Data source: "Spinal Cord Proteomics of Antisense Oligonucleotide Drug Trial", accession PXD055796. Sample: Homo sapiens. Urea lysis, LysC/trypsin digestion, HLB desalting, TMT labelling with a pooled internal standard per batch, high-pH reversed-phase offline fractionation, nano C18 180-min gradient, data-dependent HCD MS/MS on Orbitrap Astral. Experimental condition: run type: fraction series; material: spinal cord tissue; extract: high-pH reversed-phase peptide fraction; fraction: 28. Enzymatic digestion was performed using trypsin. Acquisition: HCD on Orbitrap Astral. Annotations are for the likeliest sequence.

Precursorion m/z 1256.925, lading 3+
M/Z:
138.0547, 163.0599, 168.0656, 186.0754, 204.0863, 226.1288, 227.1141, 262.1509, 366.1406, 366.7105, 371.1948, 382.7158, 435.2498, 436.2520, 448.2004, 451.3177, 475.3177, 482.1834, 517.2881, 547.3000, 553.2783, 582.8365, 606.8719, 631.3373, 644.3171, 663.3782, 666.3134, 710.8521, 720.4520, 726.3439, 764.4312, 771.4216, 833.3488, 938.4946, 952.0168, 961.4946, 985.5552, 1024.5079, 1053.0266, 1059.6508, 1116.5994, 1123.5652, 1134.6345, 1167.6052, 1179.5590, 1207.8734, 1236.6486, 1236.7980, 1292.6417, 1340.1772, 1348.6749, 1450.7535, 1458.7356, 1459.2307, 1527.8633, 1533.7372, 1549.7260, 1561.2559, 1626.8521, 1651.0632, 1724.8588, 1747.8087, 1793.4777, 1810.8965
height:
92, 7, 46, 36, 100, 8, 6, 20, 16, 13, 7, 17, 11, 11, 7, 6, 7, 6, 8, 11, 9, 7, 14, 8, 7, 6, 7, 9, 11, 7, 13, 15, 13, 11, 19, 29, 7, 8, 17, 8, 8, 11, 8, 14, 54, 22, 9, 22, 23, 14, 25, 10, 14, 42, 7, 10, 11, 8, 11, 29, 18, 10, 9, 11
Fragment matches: no assignments
Rank 1: not identified
Measured neutral mass: 3767.753 Da